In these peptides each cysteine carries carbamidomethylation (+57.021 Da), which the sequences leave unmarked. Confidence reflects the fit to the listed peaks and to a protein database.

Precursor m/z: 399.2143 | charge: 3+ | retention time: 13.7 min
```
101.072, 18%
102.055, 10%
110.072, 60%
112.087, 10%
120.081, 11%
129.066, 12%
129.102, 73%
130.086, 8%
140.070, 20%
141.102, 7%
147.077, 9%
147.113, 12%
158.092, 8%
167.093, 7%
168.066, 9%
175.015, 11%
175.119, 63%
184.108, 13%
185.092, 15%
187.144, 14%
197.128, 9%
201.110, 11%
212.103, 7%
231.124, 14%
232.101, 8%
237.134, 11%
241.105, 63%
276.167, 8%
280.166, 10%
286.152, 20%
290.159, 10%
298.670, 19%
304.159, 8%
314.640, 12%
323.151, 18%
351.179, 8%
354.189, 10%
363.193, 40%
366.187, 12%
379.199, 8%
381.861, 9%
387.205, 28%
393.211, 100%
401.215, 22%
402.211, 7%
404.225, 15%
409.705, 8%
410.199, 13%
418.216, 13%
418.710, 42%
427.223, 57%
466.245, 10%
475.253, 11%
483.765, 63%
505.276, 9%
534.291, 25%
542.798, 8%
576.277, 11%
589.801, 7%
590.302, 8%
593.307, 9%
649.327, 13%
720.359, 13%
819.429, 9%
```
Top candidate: QTLQEQHRR
Conf.: very high
Modified residues: none | Matched intensity: 47% | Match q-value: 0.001 | Protein match: Pleckstrin homology domain-containing family A member 7 (Plekha7, Q3UIL6) | Protein positions: 787-795 | Species: Mus musculus | Order taken from the database: Q6-R8
Identified fragments: 101.072 (a1); 102.055 (imm. E); 110.072 (imm. H); 112.087 (imm. R-NH3); 158.092 (y1-NH3); 175.119 (y1); 212.103 (b2-H2O); 290.159 (y4-NH3(2+)); 298.670 (y4(2+)); 354.189 (y5-H2O(2+)); 363.193 (y5(2+)); 393.211 (p-H2O(3+)); 418.216 (y6-H2O(2+)); 418.710 (y6-NH3(2+)); 427.223 (y6(2+)); 475.253 (y7-NH3(2+)); 483.765 (y7(2+)); 534.291 (y8(2+))
Probably co-isolated: IKHVAGSTQTR (3+), giving 276.167 (y2); 404.225 (y3); 505.276 (y4); 649.327 (y6); 720.359 (y7); 819.429 (y8)

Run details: The material is from Mus musculus. Conditions of this sample: genotype: wild type; material: kidney; extract: integral membrane fraction (carbonate-extracted); time: adult. Enzyme: trypsin.